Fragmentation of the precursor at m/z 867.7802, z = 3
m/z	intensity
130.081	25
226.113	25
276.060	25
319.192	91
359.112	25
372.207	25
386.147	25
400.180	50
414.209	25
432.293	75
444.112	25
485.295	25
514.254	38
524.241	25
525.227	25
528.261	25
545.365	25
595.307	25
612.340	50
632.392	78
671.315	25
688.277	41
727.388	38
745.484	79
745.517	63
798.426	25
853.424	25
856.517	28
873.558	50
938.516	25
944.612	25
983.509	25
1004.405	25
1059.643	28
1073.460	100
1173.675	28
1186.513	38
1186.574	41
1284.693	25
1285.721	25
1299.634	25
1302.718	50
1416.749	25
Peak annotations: 319.192: y3, 545.365: y5, 632.392: y6, 745.484: y7, 400.180: b4, 612.340: b6, 1073.460: b10, 1299.634: b12, 856.517: y8-NH3, 1284.693: y12-H2O, 595.307: b6-NH3
Top candidate: VNGELVDAC(cam)DLIENDAQLSIITAK
Chance of being right: 90%
Modified residues: carbamidomethylation on C9; Molecular formula: C110H185N29O41S; Calculated mass: 2600.3003 Da; Precursor error: +7.1 ppm; Bonds covered: 8 of 23; Organism: Escherichia coli

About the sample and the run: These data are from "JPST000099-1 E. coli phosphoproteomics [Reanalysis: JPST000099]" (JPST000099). The sample under study is from Escherichia coli. Recorded for this sample: extract: phosphopeptide enrichment. Proteins were digested with trypsin. Spectra from TripleTOF 5600.